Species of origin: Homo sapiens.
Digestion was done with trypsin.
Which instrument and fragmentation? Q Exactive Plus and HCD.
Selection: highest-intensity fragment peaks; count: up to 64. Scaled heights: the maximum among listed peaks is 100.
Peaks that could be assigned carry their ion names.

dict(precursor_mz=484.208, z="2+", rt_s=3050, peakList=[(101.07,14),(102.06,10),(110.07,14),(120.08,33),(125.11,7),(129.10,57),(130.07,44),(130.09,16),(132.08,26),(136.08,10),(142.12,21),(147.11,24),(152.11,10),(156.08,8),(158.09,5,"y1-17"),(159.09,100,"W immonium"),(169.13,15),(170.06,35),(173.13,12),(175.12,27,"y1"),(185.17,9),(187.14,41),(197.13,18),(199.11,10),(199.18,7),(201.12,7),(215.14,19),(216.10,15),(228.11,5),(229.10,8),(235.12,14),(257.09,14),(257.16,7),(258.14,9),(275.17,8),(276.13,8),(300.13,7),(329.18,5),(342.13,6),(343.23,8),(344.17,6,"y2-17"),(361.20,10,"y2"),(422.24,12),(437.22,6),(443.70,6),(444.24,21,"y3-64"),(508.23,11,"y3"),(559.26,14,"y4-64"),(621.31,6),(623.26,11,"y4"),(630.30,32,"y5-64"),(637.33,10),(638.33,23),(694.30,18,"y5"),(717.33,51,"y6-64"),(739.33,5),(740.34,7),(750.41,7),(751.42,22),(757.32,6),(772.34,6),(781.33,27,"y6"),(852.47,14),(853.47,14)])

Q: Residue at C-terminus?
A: R, arginine.

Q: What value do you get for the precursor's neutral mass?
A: 966.401 Da, calculated as (m/z − 1.00728) × 2.

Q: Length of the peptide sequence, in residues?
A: Length: 7 residues.

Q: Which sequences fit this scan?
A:
1. WSADM[Oxidation]WR (confident)

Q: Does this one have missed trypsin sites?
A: Zero missed sites.

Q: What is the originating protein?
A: N-terminal kinase-like protein (SCYL1, Q96KG9), residues 201 to 207.

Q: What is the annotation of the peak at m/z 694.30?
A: For m/z 694.30, the assignment is y5: the last 5 residues (ADMWR), charge 1+.